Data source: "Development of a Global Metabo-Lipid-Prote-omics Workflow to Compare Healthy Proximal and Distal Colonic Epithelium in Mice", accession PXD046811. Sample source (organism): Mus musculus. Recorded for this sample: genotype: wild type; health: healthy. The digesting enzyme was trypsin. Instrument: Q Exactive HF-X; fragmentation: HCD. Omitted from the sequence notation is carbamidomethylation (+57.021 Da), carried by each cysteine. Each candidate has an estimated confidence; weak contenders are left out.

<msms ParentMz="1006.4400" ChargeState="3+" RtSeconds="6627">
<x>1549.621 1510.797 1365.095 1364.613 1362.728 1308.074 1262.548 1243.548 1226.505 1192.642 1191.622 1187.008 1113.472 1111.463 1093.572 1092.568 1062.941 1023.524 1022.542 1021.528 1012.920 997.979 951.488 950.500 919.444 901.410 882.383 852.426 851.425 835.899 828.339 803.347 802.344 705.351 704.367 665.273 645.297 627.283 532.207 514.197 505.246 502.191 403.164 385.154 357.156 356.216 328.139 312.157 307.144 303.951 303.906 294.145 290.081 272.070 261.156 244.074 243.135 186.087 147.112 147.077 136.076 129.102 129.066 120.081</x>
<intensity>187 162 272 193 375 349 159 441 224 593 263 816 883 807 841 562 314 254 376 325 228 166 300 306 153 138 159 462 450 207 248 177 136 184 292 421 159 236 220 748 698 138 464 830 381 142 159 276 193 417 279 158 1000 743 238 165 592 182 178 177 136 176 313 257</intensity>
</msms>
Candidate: ECIELFTTMETLGEHDPWYCPTCK (strong)
Theoretical neutral mass: 3016.2751 Da
Mass error: +7.6 ppm
Explained intensity: 54%
Protein: Ubiquitin carboxyl-terminal hydrolase 4 (Usp4, P35123)
Observed mass: 3016.298 Da
Labelled peaks:
imm(F) 120.081
y1-H2O 129.102
imm(Y) 136.076
y1 147.112
internal-IE 243.135
b2-H2O 272.070
b2 290.081
y2 307.144
internal-IEL 356.216
b3-H2O 385.154
b3 403.164
y4 505.246
b4-H2O 514.197
b4 532.207
b5-H2O 627.283
b5 645.297
y5 665.273
y6 828.339
y14^2 882.383
y17^2 1062.941
y8 1111.463
y18^2 1113.472
y19^2 1187.008
y9 1226.505
y20^2 1243.548
y21^2 1308.074
y22^2 1364.613
y12 1549.621